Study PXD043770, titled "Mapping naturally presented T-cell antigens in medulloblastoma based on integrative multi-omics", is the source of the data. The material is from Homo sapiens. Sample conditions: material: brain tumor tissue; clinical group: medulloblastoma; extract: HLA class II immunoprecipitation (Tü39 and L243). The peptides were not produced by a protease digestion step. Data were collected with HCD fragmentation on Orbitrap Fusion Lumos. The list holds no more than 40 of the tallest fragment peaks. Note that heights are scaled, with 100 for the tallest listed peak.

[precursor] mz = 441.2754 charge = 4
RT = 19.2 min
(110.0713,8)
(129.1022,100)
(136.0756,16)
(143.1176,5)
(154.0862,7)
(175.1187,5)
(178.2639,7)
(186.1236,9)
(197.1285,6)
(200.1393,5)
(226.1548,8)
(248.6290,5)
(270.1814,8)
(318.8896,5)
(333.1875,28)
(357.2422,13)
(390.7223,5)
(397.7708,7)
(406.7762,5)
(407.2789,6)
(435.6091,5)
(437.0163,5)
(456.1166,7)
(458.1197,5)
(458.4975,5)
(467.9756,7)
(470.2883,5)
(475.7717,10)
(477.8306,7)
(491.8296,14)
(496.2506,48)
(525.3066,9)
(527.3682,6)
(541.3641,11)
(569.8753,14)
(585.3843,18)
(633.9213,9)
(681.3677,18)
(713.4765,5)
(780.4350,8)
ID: AKRTKKVGIVGKYGTR
Conf.: very strong
Also possible: none
PTMs: none; Monoisotopic mass: 1761.0737 Da; Precursor mass error: -0.7 ppm; Backbone bonds with an ion: 10 of 15; Species: Homo sapiens; Observed mass: 1761.072 Da; Residues whose order the peaks leave open: A1-K2, R3-K5, G8-I9, G14-T15
Marked peaks:
496.2506,y4
333.1875,y3
585.3843,b5
681.3677,y6
136.0756,imm Y
569.8753,b11 2+
491.8296,b9 2+
357.2422,b6 2+
541.3641,b10 2+
475.7717,y9 2+
633.9213,b12 2+
186.1236,int GK
525.3066,y10 2+
780.4350,y7
270.1814,int VGI
397.7708,b7-H2O 2+
390.7223,y7 2+
406.7762,b7 2+
175.1187,y1
437.0163,prec-NH3 4+
200.1393,b2
713.4765,b6
248.6290,y4 2+